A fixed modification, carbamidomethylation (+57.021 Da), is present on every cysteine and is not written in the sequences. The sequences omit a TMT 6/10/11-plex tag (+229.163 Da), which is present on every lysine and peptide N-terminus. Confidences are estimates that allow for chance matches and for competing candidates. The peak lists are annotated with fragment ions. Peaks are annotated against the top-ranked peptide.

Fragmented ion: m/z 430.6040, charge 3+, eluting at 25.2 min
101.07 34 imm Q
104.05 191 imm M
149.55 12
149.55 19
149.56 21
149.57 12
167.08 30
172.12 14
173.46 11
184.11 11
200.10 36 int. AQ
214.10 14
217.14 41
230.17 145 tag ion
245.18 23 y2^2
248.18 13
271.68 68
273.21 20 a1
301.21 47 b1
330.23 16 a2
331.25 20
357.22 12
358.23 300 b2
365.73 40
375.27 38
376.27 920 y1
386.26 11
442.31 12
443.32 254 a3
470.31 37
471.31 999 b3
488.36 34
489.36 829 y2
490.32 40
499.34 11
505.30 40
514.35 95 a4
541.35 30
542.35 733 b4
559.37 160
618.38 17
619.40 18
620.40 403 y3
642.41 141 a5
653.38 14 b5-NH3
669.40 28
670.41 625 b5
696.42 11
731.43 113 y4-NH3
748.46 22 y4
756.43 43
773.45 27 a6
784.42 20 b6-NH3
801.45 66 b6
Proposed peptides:
#1 AGLAQMLK - 99%
Error: -3.2 ppm | Explained intensity: 87% | Bond coverage: 7 of 7 | From protein: pyridoxal 5'-phosphate synthase (glutamine hydrolyzing) (CTHT_0037170, G0S7V9) | Location: 21-28 | Observed mass: 1288.790 Da

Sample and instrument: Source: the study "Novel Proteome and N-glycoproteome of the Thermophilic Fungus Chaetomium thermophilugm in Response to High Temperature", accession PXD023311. The sample was prepared from Thermochaetoides thermophila. Conditions of this sample: strain: CGMCC 3.17990; material: mycelium; medium: CCM medium; time: 3 days growth; temperature: 30, 50 and 55 °C mixed in one TMT set; fraction: 10. Cleavage enzyme: trypsin. The spectra come from Q Exactive Plus, and fragmentation was by HCD.